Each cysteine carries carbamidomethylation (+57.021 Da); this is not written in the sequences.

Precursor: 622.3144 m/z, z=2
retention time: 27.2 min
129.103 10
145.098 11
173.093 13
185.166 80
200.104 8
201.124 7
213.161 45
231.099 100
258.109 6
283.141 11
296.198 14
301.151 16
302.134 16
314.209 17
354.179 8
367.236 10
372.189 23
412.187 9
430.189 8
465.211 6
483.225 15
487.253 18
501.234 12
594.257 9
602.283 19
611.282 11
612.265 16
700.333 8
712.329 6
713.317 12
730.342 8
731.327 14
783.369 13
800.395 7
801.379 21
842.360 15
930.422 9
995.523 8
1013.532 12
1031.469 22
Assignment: IVTAQEN[Deamidated]GKAPD (secure)
PTMs: deamidation on N7; Intensity explained: 75%; Protein: WD repeat-containing protein 44 (WDR44, Q5JSH3); Protein positions: 315-326; Protein's organism: Homo sapiens; Measured neutral mass: 1242.614 Da
Explained peaks: 145.10 int TA-CO, 173.09 int TA, 185.17 a2+, 200.10 int AQ, 201.12 int VT, 213.16 b2+, 231.10 y2+, 258.11 int QE, 283.14 int TAQ-H2O, 296.20 b3-H2O+, 301.15 int TAQ, 302.13 y3+, 314.21 b3+, 367.24 b4-H2O+, 372.19 int N[Deamidated]GKA, 487.25 y5+, 602.28 y6+, 713.32 y7-H2O+, 731.33 y7+, 842.36 y8-NH3+, 930.42 y9+, 995.52 b10-H2O+, 1013.53 b10+, 1031.47 y10+

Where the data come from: Source species: Homo sapiens. Tandem mass spectra were obtained by HCD.